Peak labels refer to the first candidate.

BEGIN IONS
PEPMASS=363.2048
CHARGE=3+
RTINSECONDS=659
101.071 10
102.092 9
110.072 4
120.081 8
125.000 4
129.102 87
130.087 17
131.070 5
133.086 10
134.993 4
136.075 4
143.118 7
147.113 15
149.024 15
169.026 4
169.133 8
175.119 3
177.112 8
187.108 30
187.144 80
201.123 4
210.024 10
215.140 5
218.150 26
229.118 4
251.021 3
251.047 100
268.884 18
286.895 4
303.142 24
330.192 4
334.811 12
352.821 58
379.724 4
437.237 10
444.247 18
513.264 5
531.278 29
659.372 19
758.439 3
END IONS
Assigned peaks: 147.113 [y1] | 218.150 [y2] | 444.247 [y4] | 531.278 [y5] | 659.372 [y6] | 330.192 [y6++] | 758.439 [y7] | 379.724 [y7++] | 437.237 [y8++] | 215.140 [b2] | 129.102 [y1-H2O] | 130.087 [y1-NH3] | 201.123 [y2-NH3] | 513.264 [y5-H2O] | 187.144 [a2]
Potential peptides:
1. TLDVKSPEAK - 99%
Modified residues: none
Matched intensity: 47%
Bonds covered: 7 of 9
Protein match: Neurofilament heavy polypeptide (NEFH, P12036)
Protein positions: 758-767
Taxon: Homo sapiens
Order not shown by the fragments: T1-L2, P7-E8

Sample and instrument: This sample is of Homo sapiens origin. Protein digestion was performed with trypsin. Ions fragmented via HCD.